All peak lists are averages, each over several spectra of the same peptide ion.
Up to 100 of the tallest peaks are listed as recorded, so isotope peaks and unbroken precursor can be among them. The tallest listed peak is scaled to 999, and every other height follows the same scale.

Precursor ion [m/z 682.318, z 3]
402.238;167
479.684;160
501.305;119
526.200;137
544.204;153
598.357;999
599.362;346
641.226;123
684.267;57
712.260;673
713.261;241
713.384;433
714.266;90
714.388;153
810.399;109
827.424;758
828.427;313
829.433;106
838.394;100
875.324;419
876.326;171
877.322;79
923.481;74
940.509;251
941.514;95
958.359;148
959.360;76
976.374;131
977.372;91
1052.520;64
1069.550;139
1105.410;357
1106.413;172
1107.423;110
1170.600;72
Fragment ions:
ion	m/z
y3 +VQR	402.238
y4 +V	501.305
y5 +P	598.357
y6 +D	713.384
y7 +N	827.424
y8 +L	940.509
y9 +E	1069.550
y10 +T	1170.600
b4	526.200
b5 +N(deam)	641.226
b6 +A	712.260
b7 +Y	875.324
b8 +T	976.374
b9 +E	1105.410
y7-NH3	810.399
y8-NH3	923.481
y9-NH3	1052.520
b8-H2O	958.359
b8-H2O++	479.684
b9-H2O++	544.204
a6	684.267
y5 isotope	599.362
b6 isotope	713.261
b6 2nd isotope	714.266
y6 isotope	714.388
y7 isotope	828.427
y7 2nd isotope	829.433
b7 isotope	876.326
b7 2nd isotope	877.322
y8 isotope	941.514
b8-H2O isotope	959.360
b8 isotope	977.372
b9 isotope	1106.413
b9 2nd isotope	1107.423
Ranked matches:
#1 HEVC(cam)N(deam)AYTELNDPVVQR - 99%
Monoisotopic mass: 2043.9320 Da; Cleavages seen: 11 of 16; Order taken from the database: H1-C4, V15-R17

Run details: Source organism: Zea mays. Method used for fragmentation: CID.